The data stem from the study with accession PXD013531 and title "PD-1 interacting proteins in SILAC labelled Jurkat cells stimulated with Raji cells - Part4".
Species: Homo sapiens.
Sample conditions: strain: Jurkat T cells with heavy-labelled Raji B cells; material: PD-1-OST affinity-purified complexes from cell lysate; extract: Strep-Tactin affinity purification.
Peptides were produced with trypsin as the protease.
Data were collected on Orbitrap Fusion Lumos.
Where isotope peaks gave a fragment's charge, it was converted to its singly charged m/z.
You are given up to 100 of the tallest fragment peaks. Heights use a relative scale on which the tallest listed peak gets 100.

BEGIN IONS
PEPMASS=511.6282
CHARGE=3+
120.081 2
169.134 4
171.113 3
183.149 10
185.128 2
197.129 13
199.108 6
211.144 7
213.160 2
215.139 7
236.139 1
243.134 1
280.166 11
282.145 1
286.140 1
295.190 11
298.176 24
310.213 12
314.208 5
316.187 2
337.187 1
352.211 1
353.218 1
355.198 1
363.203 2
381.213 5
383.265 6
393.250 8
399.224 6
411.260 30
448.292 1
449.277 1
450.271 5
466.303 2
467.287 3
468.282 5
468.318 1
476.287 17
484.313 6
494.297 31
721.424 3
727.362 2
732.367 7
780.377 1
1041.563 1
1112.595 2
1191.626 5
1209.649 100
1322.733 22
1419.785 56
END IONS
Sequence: IPLPAGYR[Label:13C(6)15N(4)]EEIVR[Label:13C(6)15N(4)]
Confidence in the match: near certain, 98%
Theoretical neutral mass: 1531.8626 Da
Precursor mass error: +0.1 ppm
Explained intensity: 46%
Bonds covered: 6 of 12
Protein match: Lanosterol synthase (LSS, P48449)
Residues: 117-129
Measured neutral mass: 1531.863 Da
Stretches of unproven order: G6-V12
Peaks accounted for: y1 185.128 | y8 1041.563 | y9 1112.595 | y10 1209.649 | y11 1322.733 | y12 1419.785 | b2 211.144 | a2 183.149 | int. IV 213.160 | int. EI-28 215.139 | int. EI 243.134